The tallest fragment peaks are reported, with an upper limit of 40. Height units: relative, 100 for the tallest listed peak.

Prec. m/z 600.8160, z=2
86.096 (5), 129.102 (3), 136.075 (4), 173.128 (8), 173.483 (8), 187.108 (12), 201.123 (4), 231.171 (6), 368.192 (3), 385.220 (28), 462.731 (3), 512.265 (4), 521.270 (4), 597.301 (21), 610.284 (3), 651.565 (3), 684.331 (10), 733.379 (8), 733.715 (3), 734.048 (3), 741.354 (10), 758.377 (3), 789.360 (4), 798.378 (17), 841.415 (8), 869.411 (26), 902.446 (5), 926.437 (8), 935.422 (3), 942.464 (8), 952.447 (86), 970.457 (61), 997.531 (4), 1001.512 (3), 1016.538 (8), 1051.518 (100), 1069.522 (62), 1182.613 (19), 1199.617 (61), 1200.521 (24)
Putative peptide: RLDPDSGQTVL [99%]
Mods: none | Formula: C50H85N15O19 | Theoretical neutral mass: 1199.6146 Da | Precursor error: +2.4 ppm | Backbone bonds with an ion: 7 of 10 | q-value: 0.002 | Protein match: Ribosome-releasing factor 2, mitochondrial (GFM2, Q969S9) | Position in protein: 522-532 | Species: Homo sapiens | Neutral mass: 1199.617 Da
Interpreted peaks: {"86.096": "imm(L/I)", "173.128": "TV-CO internal", "201.123": "TV internal", "231.171": "y2", "368.192": "b3-NH3", "385.220": "b3", "597.301": "b5", "684.331": "b6", "741.354": "b7", "841.415": "a8", "869.411": "b8", "942.464": "a9", "952.447": "b9-H2O", "970.457": "b9", "1051.518": "b10-H2O", "1069.522": "b10"}

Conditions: This one is from Homo sapiens. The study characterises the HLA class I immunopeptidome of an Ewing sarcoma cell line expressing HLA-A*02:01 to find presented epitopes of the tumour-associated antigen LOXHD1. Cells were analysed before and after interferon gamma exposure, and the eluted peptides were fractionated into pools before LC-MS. Sample conditions: run type: fraction series; strain: SK-N-MC expressing HLA-A*02:01; material: cells; health: Ewing sarcoma; treatment: untreated; extract: HLA class I peptides (bb7.2 immunoprecipitation); fraction: 6. Digestion: none; peptides measured without protease treatment. Instrument used: Orbitrap Fusion.